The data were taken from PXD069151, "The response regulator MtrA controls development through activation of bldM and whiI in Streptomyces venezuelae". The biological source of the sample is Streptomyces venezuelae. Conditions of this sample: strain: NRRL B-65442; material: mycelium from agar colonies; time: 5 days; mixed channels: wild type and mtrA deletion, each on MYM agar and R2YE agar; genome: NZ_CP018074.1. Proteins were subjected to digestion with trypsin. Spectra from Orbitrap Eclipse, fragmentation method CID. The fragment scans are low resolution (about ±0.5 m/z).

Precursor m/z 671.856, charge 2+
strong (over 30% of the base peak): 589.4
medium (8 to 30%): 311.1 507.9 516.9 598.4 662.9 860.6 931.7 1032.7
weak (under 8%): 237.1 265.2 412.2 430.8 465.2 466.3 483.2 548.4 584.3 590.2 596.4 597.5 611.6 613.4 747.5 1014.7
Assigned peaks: 311.1 y2 | 412.2 y3 | 483.2 y4 | 596.4 y5 | 747.5 b4 | 860.6 b5 | 931.7 b6 | 1032.7 b7 | 465.2 y4-H2O | 1014.7 b7-H2O | 662.9 parent-H2O++ | 597.5 y5 isotope
Call: [+304.2071]-IDDVIATYE
Confidence in the match: 99%
Not ruled out: nothing close
Elemental formula: C54[13C]7H96N10[15N]2O21; Calculated monoisotopic mass: 1341.6989 Da; Share of listed intensity explained: 38%; Cleavages seen: 4 of 8; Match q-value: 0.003; Precursor neutral mass: 1341.697 Da; Stretches of unproven order: I1-V4, Y8-E9